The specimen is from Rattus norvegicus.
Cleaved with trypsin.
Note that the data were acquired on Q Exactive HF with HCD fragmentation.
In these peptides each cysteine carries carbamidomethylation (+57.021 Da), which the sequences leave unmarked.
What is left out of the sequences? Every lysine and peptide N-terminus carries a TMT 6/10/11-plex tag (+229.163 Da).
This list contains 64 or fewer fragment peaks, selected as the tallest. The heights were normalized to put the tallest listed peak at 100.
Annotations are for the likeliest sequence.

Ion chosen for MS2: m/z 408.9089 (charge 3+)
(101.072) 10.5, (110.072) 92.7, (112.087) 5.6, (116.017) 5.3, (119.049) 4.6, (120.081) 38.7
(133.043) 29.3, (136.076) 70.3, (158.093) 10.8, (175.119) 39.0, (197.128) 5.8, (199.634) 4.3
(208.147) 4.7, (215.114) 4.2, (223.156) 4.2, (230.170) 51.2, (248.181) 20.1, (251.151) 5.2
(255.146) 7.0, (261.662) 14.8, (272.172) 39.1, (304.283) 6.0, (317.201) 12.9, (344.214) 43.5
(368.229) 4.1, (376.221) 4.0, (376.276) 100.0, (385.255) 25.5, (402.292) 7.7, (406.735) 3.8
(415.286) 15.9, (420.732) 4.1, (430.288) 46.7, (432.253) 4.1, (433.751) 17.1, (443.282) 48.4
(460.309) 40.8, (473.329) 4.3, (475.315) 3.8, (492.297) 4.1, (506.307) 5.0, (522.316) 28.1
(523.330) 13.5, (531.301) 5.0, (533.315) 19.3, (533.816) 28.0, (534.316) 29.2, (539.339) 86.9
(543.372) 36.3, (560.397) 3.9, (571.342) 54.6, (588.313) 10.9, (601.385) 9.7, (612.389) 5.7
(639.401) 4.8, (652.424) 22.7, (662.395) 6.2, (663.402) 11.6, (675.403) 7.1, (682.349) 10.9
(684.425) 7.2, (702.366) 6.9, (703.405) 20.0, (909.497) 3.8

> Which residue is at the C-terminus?
R = arginine.

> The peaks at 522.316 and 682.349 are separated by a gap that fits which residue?
Delta = 160.033; match: cysteine (C) with carbamidomethylation (residue mass 160.031).

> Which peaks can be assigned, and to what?
ion	m/z
y1	175.12
y2	272.17
y3	385.26
y4	522.32
y4^2	261.66
y5	682.35
b1	317.20
b2	430.29
b3	543.37
b4	703.41
b5^2	420.73
y1-17	158.09
y2-17	255.15
y3-17	368.23
a2	402.29
a4	675.40
imm H	110.07
imm R-17	112.09
imm C(cam)	133.04
whole tag	230.17

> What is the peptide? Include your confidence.
  SLLCHLPR: confident

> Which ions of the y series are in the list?
y1, y2, y3, y4 and y5.

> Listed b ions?
b1, b2, b3, b4 and b5.

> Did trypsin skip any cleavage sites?
None.

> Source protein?
Probable ATP-dependent RNA helicase DDX56 (Ddx56, A0A0G2K0E0), residues 182 to 189.